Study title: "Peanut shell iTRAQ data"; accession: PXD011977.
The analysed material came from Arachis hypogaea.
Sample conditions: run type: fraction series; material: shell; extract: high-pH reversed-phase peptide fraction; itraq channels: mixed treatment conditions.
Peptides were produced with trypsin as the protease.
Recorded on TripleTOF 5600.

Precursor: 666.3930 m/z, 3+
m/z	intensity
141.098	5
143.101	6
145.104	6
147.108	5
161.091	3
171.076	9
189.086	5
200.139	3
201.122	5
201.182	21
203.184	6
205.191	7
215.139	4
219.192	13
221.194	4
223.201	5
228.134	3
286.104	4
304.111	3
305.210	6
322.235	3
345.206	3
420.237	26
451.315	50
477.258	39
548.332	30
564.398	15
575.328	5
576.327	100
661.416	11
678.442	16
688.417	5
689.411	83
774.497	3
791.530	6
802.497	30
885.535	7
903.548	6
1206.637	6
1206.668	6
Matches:
- (+304.21)-DGVILTSTDLNIK(+304.21)	99%
PTMs: an iTRAQ 8-plex tag on the N-terminus and an iTRAQ 8-plex tag on K13
Chemical formula: C74[13C]14H153N21[15N]2O28
Intensity explained: 82%
Bonds covered: 10 of 12
Source protein: Uncharacterized protein (Ahy_A05g023619, A0A445D4A2)
Protein positions: 92-104
Species: Arachis hypogaea
Measured neutral mass: 1996.157 Da
Residues the ladder does not order: S7-D9
Peak annotations:
mz,ion
161.091,int TS-28
171.076,int TS-18
189.086,int TS
200.139,int LN-28
215.139,int LT
228.134,int LN
286.104,int STD-18
304.111,int STD
305.210,cleaved tag
420.237,b1
451.315,y1
477.258,b2
548.332,a3
564.398,y2
576.327,b3
661.416,y3-17
678.442,y3
689.411,b4
774.497,y4-17
791.530,y4
802.497,b5
885.535,b6-18
903.548,b6
1206.637,b9